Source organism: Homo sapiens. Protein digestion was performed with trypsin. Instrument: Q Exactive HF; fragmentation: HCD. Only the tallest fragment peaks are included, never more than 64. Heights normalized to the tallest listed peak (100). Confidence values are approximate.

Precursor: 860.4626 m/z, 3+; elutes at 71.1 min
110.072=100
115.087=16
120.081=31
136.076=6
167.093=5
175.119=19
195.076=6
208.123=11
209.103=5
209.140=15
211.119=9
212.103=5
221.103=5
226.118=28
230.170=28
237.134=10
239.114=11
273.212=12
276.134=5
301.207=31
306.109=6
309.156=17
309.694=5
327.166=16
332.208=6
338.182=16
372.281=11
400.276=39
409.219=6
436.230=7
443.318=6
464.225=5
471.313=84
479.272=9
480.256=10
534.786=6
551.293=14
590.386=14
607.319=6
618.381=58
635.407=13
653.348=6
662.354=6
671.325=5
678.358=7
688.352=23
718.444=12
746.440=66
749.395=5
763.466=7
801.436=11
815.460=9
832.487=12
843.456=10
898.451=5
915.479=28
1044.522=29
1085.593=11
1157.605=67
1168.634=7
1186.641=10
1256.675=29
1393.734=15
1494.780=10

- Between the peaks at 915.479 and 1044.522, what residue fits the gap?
  That is a gap of 129.043, so it matches glutamate (E) (residue mass 129.043).

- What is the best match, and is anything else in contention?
  #1 [TMT6plex]-AVAFQNPQTHVIENLHAAAYR (confident, 99%)

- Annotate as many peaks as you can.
  y1+ +R = 175.119 | y2+ +Y = 338.182 | y3+ +A = 409.219 | y4+ +A = 480.256 | y5+ +A = 551.293 | y6+ +H = 688.352 | y7+ +L = 801.436 | y8+ +N = 915.479 | y9+ +E = 1044.522 | y10+ +I = 1157.605 | y11+ +V = 1256.675 | y12+ +H = 1393.734 | y13+ +T = 1494.780 | b1+ +[TMT6plex]-A = 301.207 | b2+ +V = 400.276 | b3+ +A = 471.313 | b4+ +F = 618.381 | b5+ +Q = 746.440 | b8+ +NPQ = 1085.593 | b9+ +T = 1186.641 | b10++ +H = 662.354 | y6-NH3+ = 671.325 | y8-NH3+ = 898.451 | b6-NH3+ = 843.456 | b9-H2O+ = 1168.634 | b10-H2O++ = 653.348 | a1+ = 273.212 | a2+ = 372.281 | a3+ = 443.318 | a4+ = 590.386 | a5+ = 718.444 | int HA = 209.103 | int HV-CO = 209.140 | int TH-CO = 211.119 | int NP = 212.103 | int TH-H2O = 221.103 | int PQ = 226.118 | int HV = 237.134 | int TH = 239.114 | int FQ = 276.134 | int PQT-H2O = 309.156 | int PQT = 327.166 | int NLHA = 436.230 | int PQTH = 464.225 | imm(H) = 110.072 | imm(F) = 120.081 | imm(Y) = 136.076 | cleaved tag = 230.170

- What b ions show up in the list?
  b1, b2, b3, b4, b5, b8, b9 and b10.

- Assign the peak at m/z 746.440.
  m/z: 746.440 | Ion: b5+ | Description: the first 5 residues (AVAFQ), charge 1+

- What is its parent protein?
  Cytochrome b-c1 complex subunit 2, mitochondrial (UQCRC2, P22695), residues 163 to 183.